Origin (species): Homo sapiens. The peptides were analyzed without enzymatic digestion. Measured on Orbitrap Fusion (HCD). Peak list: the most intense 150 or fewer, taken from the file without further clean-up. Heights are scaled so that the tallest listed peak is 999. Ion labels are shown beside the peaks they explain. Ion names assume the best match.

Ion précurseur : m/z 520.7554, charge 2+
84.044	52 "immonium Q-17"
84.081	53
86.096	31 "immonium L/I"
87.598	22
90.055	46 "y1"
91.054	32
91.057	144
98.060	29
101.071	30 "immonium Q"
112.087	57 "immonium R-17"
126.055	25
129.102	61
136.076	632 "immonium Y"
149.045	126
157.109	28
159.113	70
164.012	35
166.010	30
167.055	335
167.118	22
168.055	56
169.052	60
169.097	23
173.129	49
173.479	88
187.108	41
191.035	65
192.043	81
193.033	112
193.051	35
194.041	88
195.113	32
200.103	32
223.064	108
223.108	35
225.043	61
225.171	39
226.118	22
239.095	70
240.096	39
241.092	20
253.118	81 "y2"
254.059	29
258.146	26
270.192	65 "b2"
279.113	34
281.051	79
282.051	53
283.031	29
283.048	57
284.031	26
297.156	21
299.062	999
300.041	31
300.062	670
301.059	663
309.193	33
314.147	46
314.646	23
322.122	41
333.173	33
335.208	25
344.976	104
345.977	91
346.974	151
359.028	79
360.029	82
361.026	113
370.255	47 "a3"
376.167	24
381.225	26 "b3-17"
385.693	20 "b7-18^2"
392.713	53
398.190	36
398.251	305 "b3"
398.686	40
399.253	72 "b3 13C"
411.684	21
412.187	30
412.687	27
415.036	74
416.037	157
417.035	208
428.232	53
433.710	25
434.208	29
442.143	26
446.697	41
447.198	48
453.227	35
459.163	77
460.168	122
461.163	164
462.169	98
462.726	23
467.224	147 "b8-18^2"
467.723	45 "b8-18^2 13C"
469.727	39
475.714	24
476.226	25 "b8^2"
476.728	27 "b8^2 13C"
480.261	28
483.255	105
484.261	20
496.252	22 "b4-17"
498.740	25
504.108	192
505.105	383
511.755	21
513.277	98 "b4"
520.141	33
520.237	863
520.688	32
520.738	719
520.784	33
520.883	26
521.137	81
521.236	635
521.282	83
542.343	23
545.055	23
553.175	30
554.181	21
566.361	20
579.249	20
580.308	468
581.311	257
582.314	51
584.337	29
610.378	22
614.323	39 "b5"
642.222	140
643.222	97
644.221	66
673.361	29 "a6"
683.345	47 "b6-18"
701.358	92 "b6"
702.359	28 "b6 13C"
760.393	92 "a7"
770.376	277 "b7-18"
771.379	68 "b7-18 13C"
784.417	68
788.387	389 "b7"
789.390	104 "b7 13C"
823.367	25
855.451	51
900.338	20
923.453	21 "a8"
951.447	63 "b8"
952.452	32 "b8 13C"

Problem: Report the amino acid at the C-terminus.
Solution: Alanine, written A.

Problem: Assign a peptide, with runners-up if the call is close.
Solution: RLQDTSSYA
Reliability: 99%
Runners-up: none close

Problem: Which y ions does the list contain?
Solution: y1 and y2.

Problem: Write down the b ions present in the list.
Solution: b2, b3, b4, b5, b6, b7 and b8.

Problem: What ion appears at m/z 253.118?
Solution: At m/z 253.118 the ion is y2, which denotes the last 2 residues (YA), charge 1+.

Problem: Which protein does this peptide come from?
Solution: Desmoplakin (DSP, P15924), residues 2763 to 2771.